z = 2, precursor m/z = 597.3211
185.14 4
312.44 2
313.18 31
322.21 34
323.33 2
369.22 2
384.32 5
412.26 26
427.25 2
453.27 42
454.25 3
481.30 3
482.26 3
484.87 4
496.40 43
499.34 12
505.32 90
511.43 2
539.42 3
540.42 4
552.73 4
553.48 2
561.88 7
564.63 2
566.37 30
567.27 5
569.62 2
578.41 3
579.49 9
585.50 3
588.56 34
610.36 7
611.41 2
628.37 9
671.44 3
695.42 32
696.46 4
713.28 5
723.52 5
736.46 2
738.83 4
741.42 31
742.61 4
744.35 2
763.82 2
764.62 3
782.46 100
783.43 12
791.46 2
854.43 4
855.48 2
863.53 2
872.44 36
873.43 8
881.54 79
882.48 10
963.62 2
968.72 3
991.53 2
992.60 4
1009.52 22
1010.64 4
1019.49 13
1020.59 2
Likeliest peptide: ALQVSELMFR
Assignment confidence: 0.99
Not ruled out: -
Formula: C53H88N14O15S | Monoisotopic mass: 1192.6274 Da | Intensity explained: 86% | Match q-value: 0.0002 | Order not fixed by the main ion series: none
Peak annotations:
322.21  y2
453.27  y3
566.37  y4
695.42  y5
782.46  y6
881.54  y7
1009.52  y8
505.32  y8^2
561.88  y9^2
185.14  b2
313.18  b3
412.26  b4
499.34  b5
628.37  b6
741.42  b7
872.44  b8
1019.49  b9
863.53  y7-H2O
992.60  y8-NH3
481.30  b5-H2O
482.26  b5-NH3
610.36  b6-H2O
723.52  b7-H2O
854.43  b8-H2O
384.32  a4
588.56  parent-H2O^2
454.25  y3+i
567.27  y4+i
696.46  y5+i
742.61  b7+i
783.43  y6+i
873.43  b8+i
882.48  y7+i
1010.64  y8+i
1020.59  b9+i

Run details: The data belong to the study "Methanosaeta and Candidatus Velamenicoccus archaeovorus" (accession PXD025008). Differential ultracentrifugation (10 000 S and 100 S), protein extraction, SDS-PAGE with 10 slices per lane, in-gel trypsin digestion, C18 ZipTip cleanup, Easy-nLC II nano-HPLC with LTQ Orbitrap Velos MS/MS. Conditions of this sample: run type: fraction series; organism: Methanosaeta and Candidatus Velamenicoccus archaeovorus (enrichment culture); material: cells; medium: methanogenic medium with limonene as carbon source; extract: 10 000 S pellet (10kS cells); fraction: gel slice 02. The peptides come from proteins digested with trypsin. Which instrument and fragmentation? LTQ Orbitrap Velos and CID. Fragment tolerance: 0.5 m/z.